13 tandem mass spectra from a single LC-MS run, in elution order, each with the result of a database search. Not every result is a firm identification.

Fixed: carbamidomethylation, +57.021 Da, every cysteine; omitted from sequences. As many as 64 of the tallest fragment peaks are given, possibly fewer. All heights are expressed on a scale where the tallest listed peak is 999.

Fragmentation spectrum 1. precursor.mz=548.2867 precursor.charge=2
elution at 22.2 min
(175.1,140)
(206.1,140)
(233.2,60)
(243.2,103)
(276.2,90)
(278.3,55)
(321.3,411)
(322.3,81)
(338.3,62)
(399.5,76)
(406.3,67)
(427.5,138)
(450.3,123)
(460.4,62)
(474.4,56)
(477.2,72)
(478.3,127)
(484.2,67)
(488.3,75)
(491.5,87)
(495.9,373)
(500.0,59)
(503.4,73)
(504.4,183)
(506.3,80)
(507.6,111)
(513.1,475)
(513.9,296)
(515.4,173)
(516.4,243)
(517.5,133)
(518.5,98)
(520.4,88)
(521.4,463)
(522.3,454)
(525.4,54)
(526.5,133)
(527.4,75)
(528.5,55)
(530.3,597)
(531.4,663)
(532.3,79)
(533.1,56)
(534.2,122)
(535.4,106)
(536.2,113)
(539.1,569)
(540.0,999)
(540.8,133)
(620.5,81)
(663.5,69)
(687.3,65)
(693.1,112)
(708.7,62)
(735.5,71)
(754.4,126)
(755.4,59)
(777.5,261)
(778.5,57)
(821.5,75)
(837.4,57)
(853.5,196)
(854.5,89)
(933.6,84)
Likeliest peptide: no reliable match
Observed mass: 1094.559 Da

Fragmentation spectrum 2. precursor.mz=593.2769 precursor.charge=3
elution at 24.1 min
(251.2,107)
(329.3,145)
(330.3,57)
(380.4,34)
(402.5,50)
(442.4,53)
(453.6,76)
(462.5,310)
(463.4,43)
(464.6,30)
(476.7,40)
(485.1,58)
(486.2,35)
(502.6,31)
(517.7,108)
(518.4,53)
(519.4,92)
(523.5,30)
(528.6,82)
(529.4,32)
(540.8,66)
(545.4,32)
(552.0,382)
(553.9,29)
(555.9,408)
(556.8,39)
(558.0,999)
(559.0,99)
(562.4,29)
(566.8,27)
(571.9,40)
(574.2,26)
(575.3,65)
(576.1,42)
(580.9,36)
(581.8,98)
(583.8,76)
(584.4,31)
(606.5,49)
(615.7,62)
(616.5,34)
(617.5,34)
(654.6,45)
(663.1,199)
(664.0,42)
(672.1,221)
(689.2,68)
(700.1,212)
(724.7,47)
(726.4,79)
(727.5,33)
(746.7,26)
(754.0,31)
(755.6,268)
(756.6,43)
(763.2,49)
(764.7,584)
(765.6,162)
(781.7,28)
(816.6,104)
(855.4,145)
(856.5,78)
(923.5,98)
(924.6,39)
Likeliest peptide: unidentified
Observed mass: 1776.809 Da

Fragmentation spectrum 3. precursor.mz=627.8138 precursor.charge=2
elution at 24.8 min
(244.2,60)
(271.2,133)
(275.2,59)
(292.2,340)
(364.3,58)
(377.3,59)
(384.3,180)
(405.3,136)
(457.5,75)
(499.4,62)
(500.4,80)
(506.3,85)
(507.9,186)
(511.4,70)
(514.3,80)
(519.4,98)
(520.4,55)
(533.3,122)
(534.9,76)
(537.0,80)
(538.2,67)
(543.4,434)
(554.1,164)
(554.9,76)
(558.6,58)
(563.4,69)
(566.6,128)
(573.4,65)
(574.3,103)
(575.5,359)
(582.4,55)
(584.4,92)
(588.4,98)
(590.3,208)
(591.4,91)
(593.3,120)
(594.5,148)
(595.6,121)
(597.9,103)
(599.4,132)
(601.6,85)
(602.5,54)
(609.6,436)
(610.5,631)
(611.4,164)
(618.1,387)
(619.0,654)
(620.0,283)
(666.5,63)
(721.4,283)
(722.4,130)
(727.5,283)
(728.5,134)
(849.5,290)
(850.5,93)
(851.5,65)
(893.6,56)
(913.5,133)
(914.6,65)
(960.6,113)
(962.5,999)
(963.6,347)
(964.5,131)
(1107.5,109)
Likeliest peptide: no confident match
Observed mass: 1253.613 Da

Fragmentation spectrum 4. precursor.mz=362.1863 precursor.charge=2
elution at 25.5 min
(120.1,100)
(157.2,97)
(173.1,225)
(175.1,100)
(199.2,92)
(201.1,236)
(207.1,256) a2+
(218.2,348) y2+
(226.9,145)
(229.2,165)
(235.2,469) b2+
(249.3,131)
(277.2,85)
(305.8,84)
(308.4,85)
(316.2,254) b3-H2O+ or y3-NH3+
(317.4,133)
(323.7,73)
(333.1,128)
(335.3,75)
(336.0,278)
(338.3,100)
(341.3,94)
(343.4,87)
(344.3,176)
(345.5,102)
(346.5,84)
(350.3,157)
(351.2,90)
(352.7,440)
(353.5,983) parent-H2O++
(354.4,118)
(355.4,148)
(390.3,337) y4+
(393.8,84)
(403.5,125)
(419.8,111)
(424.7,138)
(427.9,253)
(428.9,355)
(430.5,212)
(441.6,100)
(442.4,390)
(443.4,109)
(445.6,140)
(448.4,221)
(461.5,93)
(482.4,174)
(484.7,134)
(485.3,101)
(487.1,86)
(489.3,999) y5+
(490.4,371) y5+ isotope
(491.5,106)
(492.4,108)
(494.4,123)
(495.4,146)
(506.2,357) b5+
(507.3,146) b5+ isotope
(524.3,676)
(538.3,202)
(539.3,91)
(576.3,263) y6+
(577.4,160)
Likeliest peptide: FSVGDAK, 90%
Explained intensity: 37% | Observed mass: 722.358 Da

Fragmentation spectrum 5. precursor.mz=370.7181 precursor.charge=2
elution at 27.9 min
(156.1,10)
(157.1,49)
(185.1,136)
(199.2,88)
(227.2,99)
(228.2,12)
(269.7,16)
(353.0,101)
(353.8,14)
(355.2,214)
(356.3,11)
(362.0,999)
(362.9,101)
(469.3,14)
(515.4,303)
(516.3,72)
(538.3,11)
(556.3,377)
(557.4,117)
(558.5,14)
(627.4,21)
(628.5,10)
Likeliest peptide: unassigned
Observed mass: 739.422 Da

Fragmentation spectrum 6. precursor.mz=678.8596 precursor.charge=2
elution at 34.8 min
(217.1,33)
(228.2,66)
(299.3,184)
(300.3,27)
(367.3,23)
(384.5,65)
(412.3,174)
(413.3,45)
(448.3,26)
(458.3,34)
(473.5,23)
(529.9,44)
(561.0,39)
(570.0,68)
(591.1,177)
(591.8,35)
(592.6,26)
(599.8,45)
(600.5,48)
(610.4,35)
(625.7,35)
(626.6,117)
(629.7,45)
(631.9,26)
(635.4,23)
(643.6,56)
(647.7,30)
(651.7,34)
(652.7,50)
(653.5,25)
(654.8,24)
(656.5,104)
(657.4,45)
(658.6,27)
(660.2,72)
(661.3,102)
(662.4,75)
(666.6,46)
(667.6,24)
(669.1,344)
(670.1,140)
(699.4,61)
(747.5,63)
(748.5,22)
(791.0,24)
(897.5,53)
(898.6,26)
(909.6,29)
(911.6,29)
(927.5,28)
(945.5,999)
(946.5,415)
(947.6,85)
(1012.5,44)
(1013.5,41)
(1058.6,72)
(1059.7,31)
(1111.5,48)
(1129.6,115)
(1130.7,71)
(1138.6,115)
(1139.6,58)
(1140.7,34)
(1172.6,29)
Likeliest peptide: not identified
Observed mass: 1355.705 Da

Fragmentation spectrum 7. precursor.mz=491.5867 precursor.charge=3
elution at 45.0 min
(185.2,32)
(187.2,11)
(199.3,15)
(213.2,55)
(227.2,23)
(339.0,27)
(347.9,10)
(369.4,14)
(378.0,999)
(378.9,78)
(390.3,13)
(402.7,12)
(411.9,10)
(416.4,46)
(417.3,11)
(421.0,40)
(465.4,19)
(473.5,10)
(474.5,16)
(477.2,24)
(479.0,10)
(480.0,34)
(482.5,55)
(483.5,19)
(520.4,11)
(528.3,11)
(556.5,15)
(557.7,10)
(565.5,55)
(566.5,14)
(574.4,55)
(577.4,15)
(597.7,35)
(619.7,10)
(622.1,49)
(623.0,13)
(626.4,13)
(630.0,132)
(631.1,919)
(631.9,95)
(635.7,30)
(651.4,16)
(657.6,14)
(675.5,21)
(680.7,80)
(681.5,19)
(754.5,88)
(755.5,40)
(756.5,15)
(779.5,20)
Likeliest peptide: none found
Observed mass: 1471.738 Da

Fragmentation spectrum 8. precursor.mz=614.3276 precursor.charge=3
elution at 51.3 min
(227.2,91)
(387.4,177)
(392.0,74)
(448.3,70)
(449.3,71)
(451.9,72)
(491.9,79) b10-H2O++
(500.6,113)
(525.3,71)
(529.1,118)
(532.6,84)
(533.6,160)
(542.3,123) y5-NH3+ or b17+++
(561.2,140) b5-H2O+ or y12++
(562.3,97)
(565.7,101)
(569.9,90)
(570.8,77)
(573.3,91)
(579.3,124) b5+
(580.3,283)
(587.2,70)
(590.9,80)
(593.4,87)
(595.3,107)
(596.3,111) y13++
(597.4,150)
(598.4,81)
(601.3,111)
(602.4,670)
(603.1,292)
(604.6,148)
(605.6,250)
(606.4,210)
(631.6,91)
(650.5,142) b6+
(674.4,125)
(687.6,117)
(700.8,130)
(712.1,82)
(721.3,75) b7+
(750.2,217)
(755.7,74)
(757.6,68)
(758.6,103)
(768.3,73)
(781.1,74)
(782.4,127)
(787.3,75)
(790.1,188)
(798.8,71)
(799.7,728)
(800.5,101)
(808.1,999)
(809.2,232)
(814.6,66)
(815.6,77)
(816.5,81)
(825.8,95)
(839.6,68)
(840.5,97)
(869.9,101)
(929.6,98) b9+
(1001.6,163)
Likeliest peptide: LQAHEAAHAAAGPGEVLAK, 50% / LLTTILHSDGDLTEQGK, 10%
Observed mass: 1839.961 Da

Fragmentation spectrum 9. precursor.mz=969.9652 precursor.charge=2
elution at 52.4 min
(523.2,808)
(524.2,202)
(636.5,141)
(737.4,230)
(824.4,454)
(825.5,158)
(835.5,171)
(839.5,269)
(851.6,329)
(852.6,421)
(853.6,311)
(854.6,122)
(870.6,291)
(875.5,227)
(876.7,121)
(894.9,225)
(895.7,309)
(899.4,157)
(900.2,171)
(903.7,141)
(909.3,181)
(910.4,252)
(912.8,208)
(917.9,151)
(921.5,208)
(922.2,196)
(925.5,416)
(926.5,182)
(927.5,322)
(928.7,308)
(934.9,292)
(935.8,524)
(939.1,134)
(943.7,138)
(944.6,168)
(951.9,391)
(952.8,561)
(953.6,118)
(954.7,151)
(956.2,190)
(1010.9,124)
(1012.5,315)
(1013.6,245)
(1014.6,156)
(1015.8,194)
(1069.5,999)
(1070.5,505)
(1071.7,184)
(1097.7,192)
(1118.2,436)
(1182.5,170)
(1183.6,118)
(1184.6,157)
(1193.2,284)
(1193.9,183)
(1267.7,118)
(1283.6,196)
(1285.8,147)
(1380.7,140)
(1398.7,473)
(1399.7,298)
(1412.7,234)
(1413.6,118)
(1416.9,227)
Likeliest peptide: not identified
Observed mass: 1937.916 Da

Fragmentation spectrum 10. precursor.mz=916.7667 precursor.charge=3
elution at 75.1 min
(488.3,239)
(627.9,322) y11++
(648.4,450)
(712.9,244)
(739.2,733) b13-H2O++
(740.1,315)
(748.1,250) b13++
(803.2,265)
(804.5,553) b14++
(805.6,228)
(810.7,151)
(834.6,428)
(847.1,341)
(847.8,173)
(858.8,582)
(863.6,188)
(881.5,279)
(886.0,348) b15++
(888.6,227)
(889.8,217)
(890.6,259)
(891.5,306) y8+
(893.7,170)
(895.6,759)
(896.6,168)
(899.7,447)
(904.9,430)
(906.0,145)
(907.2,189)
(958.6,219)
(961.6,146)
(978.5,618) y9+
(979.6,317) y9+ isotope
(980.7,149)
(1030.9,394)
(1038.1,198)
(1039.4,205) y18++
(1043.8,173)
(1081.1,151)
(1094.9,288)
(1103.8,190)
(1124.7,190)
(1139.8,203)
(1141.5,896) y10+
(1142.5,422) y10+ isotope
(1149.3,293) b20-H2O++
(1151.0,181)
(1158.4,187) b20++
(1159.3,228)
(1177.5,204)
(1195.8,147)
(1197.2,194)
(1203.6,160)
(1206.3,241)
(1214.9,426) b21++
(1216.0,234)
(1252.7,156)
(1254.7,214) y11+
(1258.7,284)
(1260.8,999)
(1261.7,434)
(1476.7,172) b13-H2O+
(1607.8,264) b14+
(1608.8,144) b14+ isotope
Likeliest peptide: ETISLQMEEFNTAIYSNDDLLSSK, 90%
Explained intensity: 34% | Observed mass: 2747.278 Da

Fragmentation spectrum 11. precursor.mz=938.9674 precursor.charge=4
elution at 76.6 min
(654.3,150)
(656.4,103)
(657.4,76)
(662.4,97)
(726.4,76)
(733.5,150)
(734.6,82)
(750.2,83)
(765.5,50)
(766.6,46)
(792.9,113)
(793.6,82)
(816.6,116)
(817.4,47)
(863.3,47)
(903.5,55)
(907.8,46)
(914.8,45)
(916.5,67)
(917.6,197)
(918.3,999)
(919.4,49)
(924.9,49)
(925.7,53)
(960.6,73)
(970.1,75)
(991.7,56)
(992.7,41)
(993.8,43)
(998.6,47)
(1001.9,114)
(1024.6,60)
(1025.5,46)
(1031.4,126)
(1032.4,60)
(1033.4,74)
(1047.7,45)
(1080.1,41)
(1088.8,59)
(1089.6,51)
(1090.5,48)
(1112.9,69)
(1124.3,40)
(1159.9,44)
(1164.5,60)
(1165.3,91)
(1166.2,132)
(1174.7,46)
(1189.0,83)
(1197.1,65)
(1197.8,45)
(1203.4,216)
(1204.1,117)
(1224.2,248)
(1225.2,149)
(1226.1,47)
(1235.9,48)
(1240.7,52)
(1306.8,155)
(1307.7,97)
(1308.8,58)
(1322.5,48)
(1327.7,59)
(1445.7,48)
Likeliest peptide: no confident match
Observed mass: 3751.840 Da

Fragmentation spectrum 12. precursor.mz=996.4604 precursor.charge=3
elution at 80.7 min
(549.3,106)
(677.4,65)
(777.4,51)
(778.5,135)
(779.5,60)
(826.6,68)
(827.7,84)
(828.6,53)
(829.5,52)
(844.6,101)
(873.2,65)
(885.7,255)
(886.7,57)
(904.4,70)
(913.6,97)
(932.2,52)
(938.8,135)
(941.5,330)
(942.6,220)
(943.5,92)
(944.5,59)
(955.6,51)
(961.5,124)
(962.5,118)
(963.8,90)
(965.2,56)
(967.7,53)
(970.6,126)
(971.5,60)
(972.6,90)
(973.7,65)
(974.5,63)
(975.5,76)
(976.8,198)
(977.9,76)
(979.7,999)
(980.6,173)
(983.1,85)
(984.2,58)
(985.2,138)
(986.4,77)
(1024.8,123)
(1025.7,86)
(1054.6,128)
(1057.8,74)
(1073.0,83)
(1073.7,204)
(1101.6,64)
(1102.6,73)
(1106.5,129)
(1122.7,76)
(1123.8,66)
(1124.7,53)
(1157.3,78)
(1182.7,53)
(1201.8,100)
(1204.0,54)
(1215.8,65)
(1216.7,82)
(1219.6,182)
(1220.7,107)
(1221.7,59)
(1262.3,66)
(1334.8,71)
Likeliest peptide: no reliable match
Observed mass: 2986.359 Da

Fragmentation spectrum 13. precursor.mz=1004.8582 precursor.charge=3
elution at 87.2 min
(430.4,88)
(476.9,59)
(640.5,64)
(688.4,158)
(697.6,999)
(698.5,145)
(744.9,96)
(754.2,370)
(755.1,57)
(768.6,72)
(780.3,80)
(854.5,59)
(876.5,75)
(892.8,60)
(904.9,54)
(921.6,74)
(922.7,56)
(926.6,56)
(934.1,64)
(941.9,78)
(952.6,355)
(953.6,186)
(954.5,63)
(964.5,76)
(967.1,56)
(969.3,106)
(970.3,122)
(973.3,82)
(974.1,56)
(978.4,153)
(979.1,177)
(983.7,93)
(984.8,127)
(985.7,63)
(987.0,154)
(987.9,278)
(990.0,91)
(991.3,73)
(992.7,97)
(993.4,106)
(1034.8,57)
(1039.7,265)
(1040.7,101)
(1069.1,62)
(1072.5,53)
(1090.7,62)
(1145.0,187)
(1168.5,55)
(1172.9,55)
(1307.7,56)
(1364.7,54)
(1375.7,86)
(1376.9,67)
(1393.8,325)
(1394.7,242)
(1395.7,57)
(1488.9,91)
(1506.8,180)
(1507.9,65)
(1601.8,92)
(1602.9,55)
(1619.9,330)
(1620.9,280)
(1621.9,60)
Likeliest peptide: no reliable match
Observed mass: 3011.553 Da

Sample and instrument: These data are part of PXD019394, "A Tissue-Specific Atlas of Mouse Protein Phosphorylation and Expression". The sample was taken from Mus musculus. Part of a tissue atlas of mouse protein expression and phosphorylation across nine tissues. These runs hold brain protein expression profiled by GeLC-MS, with 12 gel slices, and testis phosphoproteome profiled by SCX fractionation and IMAC enrichment, with 12 fractions each injected twice. Recorded for this sample: run type: fraction series; material: brain; extract: whole proteome, in-gel tryptic digest; fraction: 3. Digestion protease: trypsin. Mass spectrometer LTQ Orbitrap, fragmentation CID. Expect fragment mass errors of up to 0.5 m/z.